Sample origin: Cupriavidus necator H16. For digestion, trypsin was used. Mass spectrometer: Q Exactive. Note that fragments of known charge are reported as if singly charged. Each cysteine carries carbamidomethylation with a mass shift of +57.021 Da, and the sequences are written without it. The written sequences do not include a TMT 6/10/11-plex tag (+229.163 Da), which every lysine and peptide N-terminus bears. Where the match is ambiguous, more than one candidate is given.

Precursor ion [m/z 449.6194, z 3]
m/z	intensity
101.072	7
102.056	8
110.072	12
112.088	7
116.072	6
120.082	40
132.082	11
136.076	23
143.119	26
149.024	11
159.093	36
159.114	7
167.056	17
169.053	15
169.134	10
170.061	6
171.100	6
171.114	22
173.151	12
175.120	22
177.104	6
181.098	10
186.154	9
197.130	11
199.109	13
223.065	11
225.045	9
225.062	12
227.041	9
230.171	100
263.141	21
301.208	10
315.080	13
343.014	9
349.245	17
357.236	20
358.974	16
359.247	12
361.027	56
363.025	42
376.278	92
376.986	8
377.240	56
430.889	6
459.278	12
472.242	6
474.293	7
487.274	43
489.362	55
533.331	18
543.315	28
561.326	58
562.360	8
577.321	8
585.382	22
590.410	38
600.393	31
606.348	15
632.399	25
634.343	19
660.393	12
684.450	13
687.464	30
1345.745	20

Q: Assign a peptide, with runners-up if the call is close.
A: FPSVPTLK
Conf.: secure

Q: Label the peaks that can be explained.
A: 230.171 -> intact tag, 376.278 -> y1, 561.326 -> b3, 377.240 -> b1, 489.362 -> y2, 120.082 -> imm(F), 590.410 -> y3, 687.464 -> y4, 543.315 -> b3-H2O, 632.399 -> a4, 533.331 -> a3, 349.245 -> a1, 660.393 -> b4, 359.247 -> y1-NH3, 474.293 -> b2